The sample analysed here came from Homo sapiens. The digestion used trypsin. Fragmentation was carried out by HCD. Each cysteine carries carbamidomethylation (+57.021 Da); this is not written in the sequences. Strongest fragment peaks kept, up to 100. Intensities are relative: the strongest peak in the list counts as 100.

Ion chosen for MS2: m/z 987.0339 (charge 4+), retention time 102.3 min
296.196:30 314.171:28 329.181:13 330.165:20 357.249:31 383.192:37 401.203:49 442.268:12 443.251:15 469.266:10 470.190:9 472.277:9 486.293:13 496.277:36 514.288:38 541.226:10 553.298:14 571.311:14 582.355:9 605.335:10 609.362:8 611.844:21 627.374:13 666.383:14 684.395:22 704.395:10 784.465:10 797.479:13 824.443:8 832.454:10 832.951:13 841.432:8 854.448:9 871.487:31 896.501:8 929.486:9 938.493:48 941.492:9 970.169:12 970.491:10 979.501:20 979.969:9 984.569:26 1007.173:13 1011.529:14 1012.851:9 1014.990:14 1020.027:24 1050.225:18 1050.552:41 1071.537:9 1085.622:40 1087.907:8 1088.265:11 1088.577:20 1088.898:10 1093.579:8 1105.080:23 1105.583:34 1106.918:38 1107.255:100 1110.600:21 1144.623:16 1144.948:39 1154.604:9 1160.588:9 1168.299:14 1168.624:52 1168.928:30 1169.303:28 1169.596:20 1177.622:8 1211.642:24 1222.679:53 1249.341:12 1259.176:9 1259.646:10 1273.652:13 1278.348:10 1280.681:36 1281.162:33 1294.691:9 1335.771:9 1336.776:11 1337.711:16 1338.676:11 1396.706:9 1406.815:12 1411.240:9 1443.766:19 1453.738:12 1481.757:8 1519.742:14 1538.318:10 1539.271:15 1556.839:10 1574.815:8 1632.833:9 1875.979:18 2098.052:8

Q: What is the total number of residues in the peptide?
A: The peptide is 36 residues long.

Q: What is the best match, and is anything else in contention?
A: ISLEALGILQSFIHDVGLYPDQEAIHTLSAQLDLPK
Confidence in the match: 0.99

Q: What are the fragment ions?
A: 1107.255 y30^3+ isotope | 1222.679 y11 | 1168.624 y32^3+ isotope | 401.203 int. SLEA | 938.493 y17^2+ | 1050.552 y28^3+ isotope | 1085.622 y10 | 1144.948 y31^3+ isotope | 514.288 b5 | 1106.918 y30^3+ | 496.277 b5-H2O | 1105.583 y20^2+ isotope | 357.249 y3 | 871.487 y8 | 296.196 b3-H2O | 314.171 int. LEA | 984.569 y9 | 1020.027 y18^2+ | 1105.080 y20^2+ | 684.395 b7 | 611.844 y11^2+ | 330.165 int. SLE | 1050.225 y28^3+ | 1875.979 y17 | 1144.623 y31^3+ | 443.251 b4 | 666.383 b7-H2O | 1011.529 y18-NH3^2+ | 1168.299 y32^3+ | 329.181 int. LQS | 832.951 y15^2+ isotope | 627.374 b6 | 797.479 b8 | 486.293 a5 | 1406.815 y13 | 442.268 int. ILQS | 1336.776 y12 isotope | 832.454 y15^2+ | 784.465 y7 | 541.226 int. PDQEA | 1154.604 y21^2+ | 1335.771 y12 | 470.190 int. PDQE | 472.277 y4 | 929.486 y17-H2O^2+ | 1087.907 y29^3+ | 609.362 b6-H2O | 1574.815 y28^2+

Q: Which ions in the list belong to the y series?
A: y3, y4, y7, y8, y9, y10, y11, y12, y13, y15, y17, y18, y20, y21, y28, y29, y30, y31 and y32.

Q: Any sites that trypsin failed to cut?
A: There are none.